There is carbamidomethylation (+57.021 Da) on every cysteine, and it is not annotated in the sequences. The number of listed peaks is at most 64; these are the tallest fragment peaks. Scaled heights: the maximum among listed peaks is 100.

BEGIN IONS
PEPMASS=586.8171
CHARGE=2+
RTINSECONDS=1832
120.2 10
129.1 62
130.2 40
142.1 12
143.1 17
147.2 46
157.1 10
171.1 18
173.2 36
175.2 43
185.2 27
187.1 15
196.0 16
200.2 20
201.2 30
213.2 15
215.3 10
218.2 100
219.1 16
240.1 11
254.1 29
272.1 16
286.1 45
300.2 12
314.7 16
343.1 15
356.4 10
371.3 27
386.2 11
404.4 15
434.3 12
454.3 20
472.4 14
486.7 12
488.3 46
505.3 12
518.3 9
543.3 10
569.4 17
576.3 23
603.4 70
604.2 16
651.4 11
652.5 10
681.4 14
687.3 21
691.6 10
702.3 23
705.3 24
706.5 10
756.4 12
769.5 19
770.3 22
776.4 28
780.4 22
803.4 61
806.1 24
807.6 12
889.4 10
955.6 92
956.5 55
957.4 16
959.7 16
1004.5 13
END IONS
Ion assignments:
y1 147.2
y2 218.2
y4 404.4
b2 201.2
b3 272.1
b5 543.3
b7 769.5
b9 955.6
y1-H2O 129.1
y2-H2O 200.2
y4-H2O 386.2
b3-H2O 254.1
a2 173.2
b9 isotope 956.5
Likeliest peptide: AEADRLLADAK
Assignment confidence: 0.99
Modified residues: none | Molecular formula: C49H85N15O18 | Calculated mass: 1171.6197 Da | Backbone bonds with an ion: 6 of 10 | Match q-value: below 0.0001 | From protein: Cell division initiation protein (MSMEG_2416, A0QV18) | Taxon: Mycolicibacterium smegmatis

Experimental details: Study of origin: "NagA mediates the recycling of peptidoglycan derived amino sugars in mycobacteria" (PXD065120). Species: Mycolicibacterium smegmatis. Digestion: trypsin. The peptides were measured on Orbitrap Fusion. Low-resolution MS/MS; allow 0.5 m/z on fragment masses.